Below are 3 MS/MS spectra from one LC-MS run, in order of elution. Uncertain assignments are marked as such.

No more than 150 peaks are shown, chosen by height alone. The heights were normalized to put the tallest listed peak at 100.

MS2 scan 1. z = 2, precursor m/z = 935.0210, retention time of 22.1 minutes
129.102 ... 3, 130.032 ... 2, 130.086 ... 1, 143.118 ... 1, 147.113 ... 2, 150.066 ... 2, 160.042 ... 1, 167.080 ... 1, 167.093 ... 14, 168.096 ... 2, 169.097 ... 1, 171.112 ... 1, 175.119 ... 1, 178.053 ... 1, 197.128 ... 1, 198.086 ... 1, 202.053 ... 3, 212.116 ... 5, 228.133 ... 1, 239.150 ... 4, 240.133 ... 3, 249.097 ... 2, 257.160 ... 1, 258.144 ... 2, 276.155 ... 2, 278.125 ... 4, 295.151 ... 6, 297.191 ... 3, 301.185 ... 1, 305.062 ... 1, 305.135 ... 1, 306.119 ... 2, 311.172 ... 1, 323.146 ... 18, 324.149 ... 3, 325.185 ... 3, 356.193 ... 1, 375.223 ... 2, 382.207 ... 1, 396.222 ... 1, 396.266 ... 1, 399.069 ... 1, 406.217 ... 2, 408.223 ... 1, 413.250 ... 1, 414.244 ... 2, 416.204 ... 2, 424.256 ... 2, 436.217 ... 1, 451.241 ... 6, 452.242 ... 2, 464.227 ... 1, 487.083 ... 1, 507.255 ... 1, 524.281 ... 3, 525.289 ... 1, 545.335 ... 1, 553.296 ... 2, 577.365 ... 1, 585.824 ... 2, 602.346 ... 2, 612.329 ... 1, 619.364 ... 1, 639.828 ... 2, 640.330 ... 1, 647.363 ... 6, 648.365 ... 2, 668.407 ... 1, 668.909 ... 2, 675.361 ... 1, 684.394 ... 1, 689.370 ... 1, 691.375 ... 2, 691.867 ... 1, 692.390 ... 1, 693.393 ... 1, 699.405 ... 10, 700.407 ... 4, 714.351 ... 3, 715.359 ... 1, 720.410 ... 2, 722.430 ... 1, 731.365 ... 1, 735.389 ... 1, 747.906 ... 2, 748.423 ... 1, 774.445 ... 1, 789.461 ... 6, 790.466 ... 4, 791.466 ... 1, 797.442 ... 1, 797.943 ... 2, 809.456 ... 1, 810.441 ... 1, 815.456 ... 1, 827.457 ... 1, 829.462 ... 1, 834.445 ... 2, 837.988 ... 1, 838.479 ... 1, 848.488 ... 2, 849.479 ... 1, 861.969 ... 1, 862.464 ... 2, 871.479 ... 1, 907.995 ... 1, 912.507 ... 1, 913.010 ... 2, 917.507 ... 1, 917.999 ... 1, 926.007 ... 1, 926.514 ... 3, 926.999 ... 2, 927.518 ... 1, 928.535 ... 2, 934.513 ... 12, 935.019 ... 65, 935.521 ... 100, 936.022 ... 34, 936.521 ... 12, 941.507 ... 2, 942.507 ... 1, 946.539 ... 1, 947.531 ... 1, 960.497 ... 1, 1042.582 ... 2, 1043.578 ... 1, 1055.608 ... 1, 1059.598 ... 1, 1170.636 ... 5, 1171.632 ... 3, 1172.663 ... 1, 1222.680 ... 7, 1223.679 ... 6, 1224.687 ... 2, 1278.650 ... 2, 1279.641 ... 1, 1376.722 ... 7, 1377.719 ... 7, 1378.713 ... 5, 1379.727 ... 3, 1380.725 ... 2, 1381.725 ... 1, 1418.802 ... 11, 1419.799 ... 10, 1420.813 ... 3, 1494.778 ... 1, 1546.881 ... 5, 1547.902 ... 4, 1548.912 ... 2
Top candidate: H[+57.0215]QKPVPALNQPGGIVEK [0.75]; else [+57.0215]-HQKPVPALNQPGGIVEK [0.10]
The fragments leave the site open.
Fragment ions under the best match: {"147.11": "y1", "276.16": "y2", "375.22": "y3", "545.34": "y5", "602.35": "y6", "699.41": "y7", "827.46": "y8", "941.51": "y9", "1222.68": "y12", "1418.80": "y14", "1546.88": "y15", "837.99": "y16^2+", "323.15": "b2", "451.24": "b3", "647.36": "b5", "815.46": "b7", "928.54": "b8", "1042.58": "b9", "1170.64": "b10", "585.82": "b10^2+", "691.38": "b13^2+", "747.91": "b14^2+", "797.44": "b15^2+", "861.97": "b16^2+", "129.10": "y1-H2O", "130.09": "y1-NH3", "258.14": "y2-H2O", "809.46": "y8-H2O", "810.44": "y8-NH3", "829.46": "y16-NH3^2+", "305.14": "b2-H2O", "306.12": "b2-NH3", "167.09": "a1", "295.15": "a2", "619.36": "a5", "926.01": "precursor-H2O^2+", "926.51": "precursor-NH3^2+", "935.02": "precursor^2+", "143.12": "internal GI-CO", "169.10": "internal PA", "171.11": "internal GI", "197.13": "internal PV", "228.13": "internal LN", "257.16": "internal QK", "325.19": "internal PGGI", "356.19": "internal LNQ", "396.22": "internal PALN", "424.26": "internal PGGIV", "524.28": "internal PALNQ", "553.30": "internal PGGIVE", "168.10": "a1 isotope", "324.15": "b2 isotope", "452.24": "b3 isotope", "525.29": "internal PALNQ isotope", "648.37": "b5 isotope", "700.41": "y7 isotope", "797.94": "b15^2+ isotope", "935.52": "precursor^2+ isotope", "936.02": "precursor^2+ 2nd isotope", "936.52": "precursor^2+ 3rd isotope", "942.51": "y9 isotope", "1043.58": "b9 isotope", "1171.63": "b10 isotope", "1223.68": "y12 isotope", "1224.69": "y12 2nd isotope", "1419.80": "y14 isotope", "1420.81": "y14 2nd isotope"}

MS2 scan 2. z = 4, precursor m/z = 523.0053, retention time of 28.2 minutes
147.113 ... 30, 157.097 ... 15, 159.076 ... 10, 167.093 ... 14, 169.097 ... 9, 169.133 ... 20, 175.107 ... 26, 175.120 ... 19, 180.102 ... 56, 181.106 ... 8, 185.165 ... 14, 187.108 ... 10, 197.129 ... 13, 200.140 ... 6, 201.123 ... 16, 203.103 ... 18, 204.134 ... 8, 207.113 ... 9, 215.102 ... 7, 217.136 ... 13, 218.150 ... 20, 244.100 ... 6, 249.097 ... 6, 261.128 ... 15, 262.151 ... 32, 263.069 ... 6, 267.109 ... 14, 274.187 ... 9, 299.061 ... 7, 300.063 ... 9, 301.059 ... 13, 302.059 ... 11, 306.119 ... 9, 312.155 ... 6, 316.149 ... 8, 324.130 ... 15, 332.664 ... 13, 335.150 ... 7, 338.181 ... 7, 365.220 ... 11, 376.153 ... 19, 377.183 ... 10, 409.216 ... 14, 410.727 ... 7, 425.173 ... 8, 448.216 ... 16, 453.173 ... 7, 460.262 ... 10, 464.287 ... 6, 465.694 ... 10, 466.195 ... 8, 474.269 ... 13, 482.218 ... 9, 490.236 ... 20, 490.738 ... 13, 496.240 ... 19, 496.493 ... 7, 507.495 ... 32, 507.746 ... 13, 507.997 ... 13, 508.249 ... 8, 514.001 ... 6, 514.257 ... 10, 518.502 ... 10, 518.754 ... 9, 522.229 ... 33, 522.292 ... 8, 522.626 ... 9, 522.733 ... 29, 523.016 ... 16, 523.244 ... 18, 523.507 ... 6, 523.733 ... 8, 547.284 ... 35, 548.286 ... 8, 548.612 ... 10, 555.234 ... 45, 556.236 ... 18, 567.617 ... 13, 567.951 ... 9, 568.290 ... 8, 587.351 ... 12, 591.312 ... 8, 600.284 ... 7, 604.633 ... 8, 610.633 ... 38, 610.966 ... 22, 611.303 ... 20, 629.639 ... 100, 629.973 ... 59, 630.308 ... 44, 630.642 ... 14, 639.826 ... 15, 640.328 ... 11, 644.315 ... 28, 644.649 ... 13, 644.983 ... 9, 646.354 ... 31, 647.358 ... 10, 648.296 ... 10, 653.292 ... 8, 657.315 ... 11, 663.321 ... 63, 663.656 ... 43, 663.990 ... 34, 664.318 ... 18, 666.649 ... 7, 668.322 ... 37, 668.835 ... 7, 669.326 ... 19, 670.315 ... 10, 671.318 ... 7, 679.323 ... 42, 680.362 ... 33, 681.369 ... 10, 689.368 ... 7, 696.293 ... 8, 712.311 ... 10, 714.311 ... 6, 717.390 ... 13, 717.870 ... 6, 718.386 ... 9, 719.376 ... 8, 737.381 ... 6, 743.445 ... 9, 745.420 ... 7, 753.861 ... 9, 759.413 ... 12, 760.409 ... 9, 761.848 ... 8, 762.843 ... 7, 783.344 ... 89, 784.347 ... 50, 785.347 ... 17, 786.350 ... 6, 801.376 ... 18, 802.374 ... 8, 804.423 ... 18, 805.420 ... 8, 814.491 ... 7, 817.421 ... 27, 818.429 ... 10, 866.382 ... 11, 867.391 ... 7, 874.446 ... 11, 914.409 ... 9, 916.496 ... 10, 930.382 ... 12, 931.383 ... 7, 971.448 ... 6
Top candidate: [+57.0215]-TTGEHEVSFQVHSEVFAK [0.30]; else TTGEH[+57.0215]EVSFQVHSEVFAK [0.25]; else TTGEHE[+57.0215]VSFQVHSEVFAK [0.10]; else TTGE[+57.0215]HEVSFQVHSEVFAK [0.10]; else something unlisted [0.25]
The fragments leave the site open.
Fragment ions under the best match: {"147.11": "y1", "218.15": "y2", "365.22": "y3", "464.29": "y4", "680.36": "y6", "817.42": "y7", "409.22": "y7^2+", "916.50": "y8", "639.83": "y11^2+", "689.37": "y12^2+", "548.61": "y14^3+", "610.63": "y16^3+", "644.32": "y17^3+", "159.08": "b1", "648.30": "b17^3+", "200.14": "y2-H2O", "201.12": "y2-NH3", "518.50": "precursor-H2O^4+", "518.75": "precursor-NH3^4+", "610.97": "y16^3+ isotope", "611.30": "y16^3+ 2nd isotope", "640.33": "y11^2+ isotope", "644.65": "y17^3+ isotope", "644.98": "y17^3+ 2nd isotope", "681.37": "y6 isotope", "818.43": "y7 isotope"}

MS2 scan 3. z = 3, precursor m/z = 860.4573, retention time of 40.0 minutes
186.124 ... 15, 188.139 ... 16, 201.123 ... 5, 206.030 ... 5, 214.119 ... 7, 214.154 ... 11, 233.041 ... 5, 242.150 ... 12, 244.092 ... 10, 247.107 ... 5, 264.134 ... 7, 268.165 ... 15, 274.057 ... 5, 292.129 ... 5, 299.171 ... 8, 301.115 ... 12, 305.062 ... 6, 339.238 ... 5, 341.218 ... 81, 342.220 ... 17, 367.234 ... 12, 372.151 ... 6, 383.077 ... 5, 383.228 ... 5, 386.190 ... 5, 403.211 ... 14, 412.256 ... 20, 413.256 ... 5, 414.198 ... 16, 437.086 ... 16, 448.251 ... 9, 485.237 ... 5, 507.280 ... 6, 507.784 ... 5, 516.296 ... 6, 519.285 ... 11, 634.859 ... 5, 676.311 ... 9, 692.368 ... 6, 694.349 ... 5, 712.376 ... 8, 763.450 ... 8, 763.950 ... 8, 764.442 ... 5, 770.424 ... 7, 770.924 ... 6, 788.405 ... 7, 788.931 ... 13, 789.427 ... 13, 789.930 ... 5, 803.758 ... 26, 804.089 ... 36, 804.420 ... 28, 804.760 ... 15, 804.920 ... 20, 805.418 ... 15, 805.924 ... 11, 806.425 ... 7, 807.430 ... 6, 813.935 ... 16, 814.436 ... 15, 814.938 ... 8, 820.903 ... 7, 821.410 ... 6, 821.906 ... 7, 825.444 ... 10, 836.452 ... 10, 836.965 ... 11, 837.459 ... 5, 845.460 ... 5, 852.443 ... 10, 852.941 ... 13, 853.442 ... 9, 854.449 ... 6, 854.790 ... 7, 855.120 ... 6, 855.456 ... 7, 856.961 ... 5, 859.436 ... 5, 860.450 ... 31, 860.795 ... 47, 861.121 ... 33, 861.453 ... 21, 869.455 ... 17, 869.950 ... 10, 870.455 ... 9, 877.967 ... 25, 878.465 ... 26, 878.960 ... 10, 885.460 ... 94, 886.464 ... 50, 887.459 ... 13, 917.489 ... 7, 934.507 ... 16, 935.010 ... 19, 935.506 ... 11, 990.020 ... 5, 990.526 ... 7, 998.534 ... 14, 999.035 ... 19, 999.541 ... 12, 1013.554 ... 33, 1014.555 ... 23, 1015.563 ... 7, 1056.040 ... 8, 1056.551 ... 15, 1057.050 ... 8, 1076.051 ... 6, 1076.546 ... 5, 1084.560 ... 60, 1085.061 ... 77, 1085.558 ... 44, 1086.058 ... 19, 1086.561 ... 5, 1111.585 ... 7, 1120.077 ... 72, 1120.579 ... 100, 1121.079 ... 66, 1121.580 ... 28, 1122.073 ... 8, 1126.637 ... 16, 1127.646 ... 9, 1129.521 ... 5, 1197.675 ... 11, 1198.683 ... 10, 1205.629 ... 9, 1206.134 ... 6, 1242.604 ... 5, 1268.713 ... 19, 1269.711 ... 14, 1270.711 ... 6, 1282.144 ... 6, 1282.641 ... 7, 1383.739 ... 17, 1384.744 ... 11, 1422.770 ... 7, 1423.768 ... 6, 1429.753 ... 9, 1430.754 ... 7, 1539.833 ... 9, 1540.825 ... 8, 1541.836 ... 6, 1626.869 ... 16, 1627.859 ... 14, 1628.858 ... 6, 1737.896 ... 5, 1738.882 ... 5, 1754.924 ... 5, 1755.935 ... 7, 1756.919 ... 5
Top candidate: GLK[+42.0106]AGDQIQSGVDAAIKPGNTLPMR [0.90]
Modifications: acetylation on K3; Theoretical neutral mass: 2578.3537 Da; Matched intensity: 70%
Fragment ions: {"403.21": "y3", "516.30": "y4", "788.41": "y7", "885.46": "y8", "1013.55": "y9", "507.28": "y9^2+", "1126.64": "y10", "1197.68": "y11", "1268.71": "y12", "634.86": "y12^2+", "1383.74": "y13", "692.37": "y13^2+", "1539.83": "y15", "770.42": "y15^2+", "1626.87": "y16", "813.94": "y16^2+", "1754.92": "y17", "877.97": "y17^2+", "934.51": "y18^2+", "998.53": "y19^2+", "1056.04": "y20^2+", "1084.56": "y21^2+", "1120.08": "y22^2+", "803.76": "y23^3+", "341.22": "b3", "412.26": "b4", "825.44": "b8", "386.19": "y3-NH3", "1737.90": "y17-NH3", "869.46": "y17-NH3^2+", "990.02": "y19-NH3^2+", "1076.05": "y21-NH3^2+", "694.35": "b7-H2O", "214.15": "internal K[+42.0106]A-CO", "242.15": "internal K[+42.0106]A", "244.09": "internal DQ", "299.17": "internal K[+42.0106]AG", "301.12": "internal GDQ", "339.24": "internal IKP", "372.15": "internal AGDQ", "414.20": "internal K[+42.0106]AGD", "485.24": "internal DQIQ", "342.22": "b3 isotope", "413.26": "b4 isotope", "507.78": "y9^2+ isotope", "770.92": "y15^2+ isotope", "804.09": "y23^3+ isotope", "804.42": "y23^3+ 2nd isotope", "804.76": "y23^3+ 3rd isotope", "814.44": "y16^2+ isotope", "814.94": "y16^2+ 2nd isotope", "869.95": "y17-NH3^2+ isotope", "870.46": "y17-NH3^2+ 2nd isotope", "878.47": "y17^2+ isotope", "878.96": "y17^2+ 2nd isotope", "886.46": "y8 isotope", "887.46": "y8 2nd isotope", "935.01": "y18^2+ isotope", "935.51": "y18^2+ 2nd isotope", "990.53": "y19-NH3^2+ isotope", "999.04": "y19^2+ isotope", "999.54": "y19^2+ 2nd isotope", "1014.56": "y9 isotope", "1015.56": "y9 2nd isotope", "1076.55": "y21-NH3^2+ isotope", "1085.06": "y21^2+ isotope", "1085.56": "y21^2+ 2nd isotope", "1086.06": "y21^2+ 3rd isotope", "1120.58": "y22^2+ isotope", "1121.08": "y22^2+ 2nd isotope", "1121.58": "y22^2+ 3rd isotope", "1127.65": "y10 isotope", "1198.68": "y11 isotope", "1269.71": "y12 isotope", "1270.71": "y12 2nd isotope", "1384.74": "y13 isotope", "1540.83": "y15 isotope", "1541.84": "y15 2nd isotope", "1627.86": "y16 isotope", "1628.86": "y16 2nd isotope", "1755.94": "y17 isotope"}

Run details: The sample: method: data-dependent acquisition. Protein digestion was performed with trypsin. Peptides were fragmented with HCD.